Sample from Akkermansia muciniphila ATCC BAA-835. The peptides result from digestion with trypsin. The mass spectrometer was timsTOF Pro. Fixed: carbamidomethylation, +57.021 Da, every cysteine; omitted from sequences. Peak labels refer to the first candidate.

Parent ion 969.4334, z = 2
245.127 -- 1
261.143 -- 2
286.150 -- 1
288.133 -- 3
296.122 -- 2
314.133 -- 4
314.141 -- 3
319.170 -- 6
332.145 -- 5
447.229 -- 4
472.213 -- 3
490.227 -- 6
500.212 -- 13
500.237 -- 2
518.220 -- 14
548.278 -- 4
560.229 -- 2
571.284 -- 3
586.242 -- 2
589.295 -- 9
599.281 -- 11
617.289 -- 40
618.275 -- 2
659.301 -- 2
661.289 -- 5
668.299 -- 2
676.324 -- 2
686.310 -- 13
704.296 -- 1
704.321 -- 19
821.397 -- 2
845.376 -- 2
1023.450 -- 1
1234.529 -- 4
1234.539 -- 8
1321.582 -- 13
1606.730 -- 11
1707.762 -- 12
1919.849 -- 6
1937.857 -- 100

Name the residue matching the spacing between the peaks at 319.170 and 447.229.
The residue matching the gap of 128.059 is glutamine (Q), residue mass 128.059.

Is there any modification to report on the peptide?
No, none.

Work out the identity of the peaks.
- 319.170: y_3
- 447.229: y_4
- 548.278: y_5
- 821.397: y_7
- 1023.450: y_9
- 1234.539: y_11
- 1321.582: y_12
- 661.289: y_12++
- 1606.730: y_14
- 1707.762: y_15
- 332.145: b_3
- 518.220: b_4
- 617.289: b_5
- 704.321: b_6
- 245.127: y_2-NH3
- 845.376: y_15-H2O++
- 314.133: b_3-H2O
- 500.212: b_4-H2O
- 599.281: b_5-H2O
- 686.310: b_6-H2O
- 490.227: a_4
- 589.295: a_5
- 676.324: a_6
- 1937.857: p
- 288.133: internal TW

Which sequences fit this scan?
1. ETTWVSPNDSCLTQGSR [0.99]

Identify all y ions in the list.
y3, y4, y5, y7, y9, y11, y12, y14 and y15.

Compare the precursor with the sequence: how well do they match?
Taking 969.4365 as the calculated m/z, the error equals -3.2 ppm.

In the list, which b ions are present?
b3, b4, b5 and b6.

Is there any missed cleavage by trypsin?
The peptide contains none.